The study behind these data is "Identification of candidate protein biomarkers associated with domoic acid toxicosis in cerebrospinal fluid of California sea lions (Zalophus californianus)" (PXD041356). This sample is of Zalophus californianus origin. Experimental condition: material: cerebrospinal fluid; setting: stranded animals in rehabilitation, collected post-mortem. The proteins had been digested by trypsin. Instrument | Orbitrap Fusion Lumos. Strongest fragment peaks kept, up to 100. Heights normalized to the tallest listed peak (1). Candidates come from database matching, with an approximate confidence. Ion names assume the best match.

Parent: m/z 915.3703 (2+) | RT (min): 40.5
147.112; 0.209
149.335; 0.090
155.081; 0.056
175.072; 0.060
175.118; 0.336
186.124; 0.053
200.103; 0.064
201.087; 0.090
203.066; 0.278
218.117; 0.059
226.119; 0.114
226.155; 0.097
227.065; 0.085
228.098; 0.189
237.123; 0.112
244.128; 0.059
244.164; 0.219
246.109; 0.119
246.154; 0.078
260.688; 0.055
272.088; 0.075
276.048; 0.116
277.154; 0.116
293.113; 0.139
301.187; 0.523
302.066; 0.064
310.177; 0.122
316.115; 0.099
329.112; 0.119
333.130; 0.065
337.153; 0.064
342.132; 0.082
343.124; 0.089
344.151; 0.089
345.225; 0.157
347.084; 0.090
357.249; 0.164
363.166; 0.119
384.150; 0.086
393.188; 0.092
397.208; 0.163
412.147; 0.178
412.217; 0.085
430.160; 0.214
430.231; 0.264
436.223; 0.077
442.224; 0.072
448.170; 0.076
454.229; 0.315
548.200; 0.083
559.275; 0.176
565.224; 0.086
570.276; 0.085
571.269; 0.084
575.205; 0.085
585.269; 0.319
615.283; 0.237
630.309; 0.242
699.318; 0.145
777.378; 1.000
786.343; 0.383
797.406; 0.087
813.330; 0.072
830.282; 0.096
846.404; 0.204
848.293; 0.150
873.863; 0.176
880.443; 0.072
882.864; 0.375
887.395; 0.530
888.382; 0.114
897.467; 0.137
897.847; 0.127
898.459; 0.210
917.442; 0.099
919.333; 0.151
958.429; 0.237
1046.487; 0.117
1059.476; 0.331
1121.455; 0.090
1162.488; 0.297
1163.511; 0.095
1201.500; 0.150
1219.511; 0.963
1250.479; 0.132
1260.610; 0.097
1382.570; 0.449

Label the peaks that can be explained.
y1 (147.112) | y2 (310.177) | y3 (397.208) | y4 (454.229) | y5 (585.269) | y6 (699.318) | y7 (786.343) | y8 (887.395) | y9 (958.429) | y10 (1059.476) | y11 (1162.488) | y12 (1219.511) | y13 (1382.570) | b2 (203.066) | b5 (448.170) | y4-H2O (436.223) | y12-H2O (1201.500) | b3-H2O (272.088) | b4-H2O (329.112) | b5-H2O (430.160) | a2 (175.072) | internal-SGT-H2O (228.098) | internal-SGT (246.109)

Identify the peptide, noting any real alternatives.
SDSGTYGCTATSNMGSYK
Probability correct: 0.99

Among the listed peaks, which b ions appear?
b2 and b5.

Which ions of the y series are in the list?
y1, y2, y3, y4, y5, y6, y7, y8, y9, y10, y11, y12 and y13.

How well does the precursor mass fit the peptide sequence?
The calculated m/z equals 915.3695; accordingly, the error equals +0.9 ppm.